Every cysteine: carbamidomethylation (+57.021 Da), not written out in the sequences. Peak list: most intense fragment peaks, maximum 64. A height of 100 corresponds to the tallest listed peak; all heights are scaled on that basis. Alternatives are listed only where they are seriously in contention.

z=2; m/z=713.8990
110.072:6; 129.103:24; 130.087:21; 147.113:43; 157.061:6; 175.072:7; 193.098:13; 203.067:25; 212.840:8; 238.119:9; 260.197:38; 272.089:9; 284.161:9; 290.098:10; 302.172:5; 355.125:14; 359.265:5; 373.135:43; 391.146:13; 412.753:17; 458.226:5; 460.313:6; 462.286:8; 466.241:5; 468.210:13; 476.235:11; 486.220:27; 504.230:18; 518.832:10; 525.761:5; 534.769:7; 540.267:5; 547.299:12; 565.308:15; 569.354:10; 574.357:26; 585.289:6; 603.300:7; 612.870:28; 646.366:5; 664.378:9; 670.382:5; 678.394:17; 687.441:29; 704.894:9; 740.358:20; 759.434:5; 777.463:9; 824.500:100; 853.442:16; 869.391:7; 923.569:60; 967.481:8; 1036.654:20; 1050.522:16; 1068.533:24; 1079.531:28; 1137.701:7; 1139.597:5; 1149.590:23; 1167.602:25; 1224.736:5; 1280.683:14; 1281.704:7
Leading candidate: SDSTLVHINTVIK (99%)
Mods: none; Molecular formula: C62H107N17O21; Monoisotopic mass: 1425.7827 Da; Cleavages seen: 12 of 12; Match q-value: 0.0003; Source protein: Reticulon (rtn4a, Q4G5W2); Location: 222-234; Protein's organism: Danio rerio; Measured neutral mass: 1425.783 Da; Specificity: one end was not made by the enzyme
Peak annotations:
  147.113 y1
  260.197 y2
  359.265 y3
  460.313 y4
  574.357 y5
  687.441 y6
  824.500 y7
  412.753 y7++
  923.569 y8
  462.286 y8++
  1036.654 y9
  518.832 y9++
  1137.701 y10
  569.354 y10++
  1224.736 y11
  612.870 y11++
  670.382 y12++
  203.067 b2
  290.098 b3
  391.146 b4
  504.230 b5
  603.300 b6
  740.358 b7
  853.442 b8
  967.481 b9
  1068.533 b10
  534.769 b10++
  1167.602 b11
  1280.683 b12
  129.103 y1-H2O
  130.087 y1-NH3
  272.089 b3-H2O
  373.135 b4-H2O
  486.220 b5-H2O
  585.289 b6-H2O
  1050.522 b10-H2O
  525.761 b10-H2O++
  1149.590 b11-H2O
  175.072 a2
  476.235 a5
  704.894 prec-H2O++
  284.161 internal STL-H2O
  302.172 internal STL
  466.241 internal HINT
  110.072 H immonium

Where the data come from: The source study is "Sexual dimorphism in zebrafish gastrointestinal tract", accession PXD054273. Source organism: Danio rerio. Label-free proteomics of the zebrafish gastrointestinal tract to identify proteins underlying sexual dimorphism in digestion, absorption and drug metabolism. Experimental condition: material: gastrointestinal tract. Proteins were proteolysed with trypsin. Data were collected with HCD fragmentation on Q Exactive HF.